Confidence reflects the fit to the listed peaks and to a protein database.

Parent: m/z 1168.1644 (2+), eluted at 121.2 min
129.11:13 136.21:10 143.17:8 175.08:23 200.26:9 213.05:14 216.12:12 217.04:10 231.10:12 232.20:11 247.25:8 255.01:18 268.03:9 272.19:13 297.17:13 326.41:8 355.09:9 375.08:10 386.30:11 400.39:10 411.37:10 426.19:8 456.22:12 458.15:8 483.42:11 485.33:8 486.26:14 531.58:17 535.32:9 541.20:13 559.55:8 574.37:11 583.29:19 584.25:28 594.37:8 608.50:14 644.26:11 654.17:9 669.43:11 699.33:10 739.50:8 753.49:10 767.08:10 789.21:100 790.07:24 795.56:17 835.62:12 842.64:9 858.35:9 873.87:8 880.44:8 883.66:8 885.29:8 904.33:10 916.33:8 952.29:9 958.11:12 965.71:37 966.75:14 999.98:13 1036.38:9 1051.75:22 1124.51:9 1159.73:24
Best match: FSPAQLDAQALIDLLRPLTPR
Probability: 99%
Mods: none
Elemental formula: C106H175N29O30
Precursor mass error: +3.5 ppm
Explained intensity: 32%
Bonds covered: 10 of 20
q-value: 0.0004
Residues whose order the peaks leave open: F1-L6, Q9-A10, L11-D13, L18-T19
Peaks accounted for: {"y(1) +R": 175.08, "y(2) +P": 272.19, "y(4) +LT": 486.26, "y(5) +P": 583.29, "y(6) +R": 739.50, "y(8) +LL": 965.71, "y(11)^2 +LID": 654.17, "y(13)^2 +QA": 753.49, "y(14)^2 +A": 789.21, "b(6)": 644.26, "b(11)-H2O": 1124.51, "a(4)": 375.08, "y(8) 13C": 966.75}

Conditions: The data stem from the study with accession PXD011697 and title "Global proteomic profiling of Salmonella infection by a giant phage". Organism: Salmonella phage SPN3US. Sample details: material: cells; medium: M9CA medium with glucose. Peptides were generated by digestion with trypsin. Acquisition was done on Orbitrap Fusion Lumos. Low-resolution MS/MS; allow 0.5 m/z on fragment masses.